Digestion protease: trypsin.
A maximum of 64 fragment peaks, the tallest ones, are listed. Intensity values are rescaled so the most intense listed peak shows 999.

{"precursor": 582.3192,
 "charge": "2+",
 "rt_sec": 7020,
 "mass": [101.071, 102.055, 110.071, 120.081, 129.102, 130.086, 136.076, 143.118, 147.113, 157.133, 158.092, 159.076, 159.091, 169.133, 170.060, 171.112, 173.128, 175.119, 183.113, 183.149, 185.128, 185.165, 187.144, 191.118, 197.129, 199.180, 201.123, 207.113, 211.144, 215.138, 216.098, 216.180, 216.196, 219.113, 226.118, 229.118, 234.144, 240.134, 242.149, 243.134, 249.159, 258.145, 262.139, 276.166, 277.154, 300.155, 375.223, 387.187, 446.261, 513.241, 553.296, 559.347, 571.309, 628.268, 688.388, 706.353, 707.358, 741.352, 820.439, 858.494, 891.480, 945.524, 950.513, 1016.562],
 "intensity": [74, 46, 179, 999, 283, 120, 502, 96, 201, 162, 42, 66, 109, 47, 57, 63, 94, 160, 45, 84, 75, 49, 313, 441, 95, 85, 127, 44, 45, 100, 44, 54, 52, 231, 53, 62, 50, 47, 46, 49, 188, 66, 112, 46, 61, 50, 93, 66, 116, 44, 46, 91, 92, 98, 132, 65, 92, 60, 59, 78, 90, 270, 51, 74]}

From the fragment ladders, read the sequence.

The precursor at m/z 582.3192, charge 2+, has a neutral mass of 1162.624 Da.

We read the y series from the C-terminus, starting from water plus a proton (19.018):
y1 147.113: +128.095 = K
y2 262.139: +115.026 = D
y3 375.223: +113.084 = L/I
y4 446.261: +71.038 = A
y5 559.347: +113.086 = L/I
y6 688.388: +129.041 = E
y8 858.494: +170.106 = a gap that fits A + V, or G + L/I (order open)
y9 945.524: +87.030 = S
y10 1016.562: +71.038 = A
Mass difference, last y ion to MH+: 147.07 = F

That gives FAS{170.106}ELALDK; these steps do not settle the rest. L is written for L/I.

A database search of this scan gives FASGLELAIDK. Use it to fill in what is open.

The gap of 170.106 is GL, calculated 170.106.
Calculated mass 1162.623 Da; observed 1162.624 Da.

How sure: 99%
What each peak is:
- E immonium, 102.055
- F immonium, 120.081
- y1-H2O, 129.102
- y1-NH3, 130.086
- y1, 147.113
- a2, 191.118
- internal-ASG, 216.098
- b2, 219.113
- internal-SGL-H2O, 240.134
- internal-SGL, 258.145
- y2, 262.139
- internal-GLE, 300.155
- y3, 375.223
- internal-SGLE, 387.187
- y4, 446.261
- y5, 559.347
- y6, 688.388
- y8, 858.494
- y9, 945.524
- y10, 1016.562